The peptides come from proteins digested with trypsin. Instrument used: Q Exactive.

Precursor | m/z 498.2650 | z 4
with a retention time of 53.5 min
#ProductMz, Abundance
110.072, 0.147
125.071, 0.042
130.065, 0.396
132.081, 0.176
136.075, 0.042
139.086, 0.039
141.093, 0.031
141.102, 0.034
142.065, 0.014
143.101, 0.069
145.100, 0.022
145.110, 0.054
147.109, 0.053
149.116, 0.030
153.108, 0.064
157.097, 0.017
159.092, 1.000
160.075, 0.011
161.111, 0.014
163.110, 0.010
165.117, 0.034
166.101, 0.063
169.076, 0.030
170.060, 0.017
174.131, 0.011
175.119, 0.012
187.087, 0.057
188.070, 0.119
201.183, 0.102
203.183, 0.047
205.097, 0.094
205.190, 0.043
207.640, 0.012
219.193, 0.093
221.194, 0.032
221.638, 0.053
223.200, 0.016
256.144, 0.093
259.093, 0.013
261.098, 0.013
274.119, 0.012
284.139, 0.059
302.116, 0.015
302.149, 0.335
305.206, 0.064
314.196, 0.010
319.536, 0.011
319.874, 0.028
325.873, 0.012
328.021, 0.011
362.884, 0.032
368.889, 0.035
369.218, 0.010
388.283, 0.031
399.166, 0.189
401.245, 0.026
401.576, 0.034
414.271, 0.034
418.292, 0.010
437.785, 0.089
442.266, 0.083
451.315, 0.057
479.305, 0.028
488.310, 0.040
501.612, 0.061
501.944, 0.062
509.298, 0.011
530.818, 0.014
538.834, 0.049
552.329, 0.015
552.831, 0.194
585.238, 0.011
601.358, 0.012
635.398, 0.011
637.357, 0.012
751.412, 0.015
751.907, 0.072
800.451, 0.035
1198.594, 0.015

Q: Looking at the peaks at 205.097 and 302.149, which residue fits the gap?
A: Gap 97.052: proline (P), residue mass 97.053.

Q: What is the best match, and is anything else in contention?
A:
  (itraq8)-HK(itraq8)TEPWDWPW (confidence 99%)

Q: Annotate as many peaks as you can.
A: {"159.09": "immonium W", "302.15": "y2", "552.83": "b4^2", "399.17": "int. PWD", "110.07": "immonium H", "205.10": "y1", "437.79": "b2^2", "442.27": "b1", "751.91": "b7^2", "501.94": "b7^3 isotope", "501.61": "b7^3", "284.14": "y2-H2O", "187.09": "y1-H2O", "221.64": "b1^2", "488.31": "b3^2", "368.89": "b4^3", "414.27": "a1", "401.58": "b5^3 isotope", "479.31": "b3-H2O^2", "401.25": "b5^3", "325.87": "b3^3", "601.36": "b5^2", "585.24": "y4-H2O"}

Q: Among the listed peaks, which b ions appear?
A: b1, b2, b3, b4, b5 and b7.

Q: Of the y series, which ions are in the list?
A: y1 and y2.